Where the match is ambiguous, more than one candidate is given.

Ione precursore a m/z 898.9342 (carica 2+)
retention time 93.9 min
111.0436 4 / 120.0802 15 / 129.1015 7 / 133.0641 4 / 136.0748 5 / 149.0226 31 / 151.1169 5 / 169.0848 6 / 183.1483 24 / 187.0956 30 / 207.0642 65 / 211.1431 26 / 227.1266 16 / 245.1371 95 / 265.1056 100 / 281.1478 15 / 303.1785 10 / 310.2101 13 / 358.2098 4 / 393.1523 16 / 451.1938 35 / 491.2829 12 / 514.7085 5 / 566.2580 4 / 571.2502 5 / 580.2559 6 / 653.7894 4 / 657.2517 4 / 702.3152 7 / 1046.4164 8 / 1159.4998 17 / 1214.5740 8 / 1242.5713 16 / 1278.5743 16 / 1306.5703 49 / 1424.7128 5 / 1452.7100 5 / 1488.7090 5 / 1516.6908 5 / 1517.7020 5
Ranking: {"M[+15.9949]DSEFRYTLFPIVY": "probable, 90%"}
Modified residues: oxidation on M1 | Formula: C85H121N17O24S | Calculated monoisotopic mass: 1795.8491 Da | Matched intensity: 31% | Cleavages seen: 5 of 13 | Protein's organism: Homo sapiens | Neutral mass: 1795.854 Da | Order taken from the database: M1-T8, V13-Y14
Labelled peaks:
F immonium	120.08
Y immonium	136.07
y_2	281.15
internal PIV	310.21
internal LFP	358.21
y_4	491.28
b_8-H2O++	514.71
b_9-H2O++	571.25
b_9++	580.26
b_10++	653.79
b_11++	702.32
b_8	1046.42
b_9	1159.50
b_10-CH4SO	1242.57
a_10	1278.57
b_10	1306.57
b_12-CH4SO	1452.71
a_12	1488.71
b_12	1516.69
b_12 isotope	1517.70

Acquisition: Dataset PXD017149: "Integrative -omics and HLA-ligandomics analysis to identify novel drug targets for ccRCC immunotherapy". The sample material stems from Homo sapiens. Sample conditions: material: tumor tissue; clinical group: clear cell renal cell carcinoma; extract: HLA class II peptides (Tü39 and L243 immunoprecipitation). Take into account that no protease digestion was applied to these peptides. Instrument: LTQ Orbitrap (fragmentation by HCD).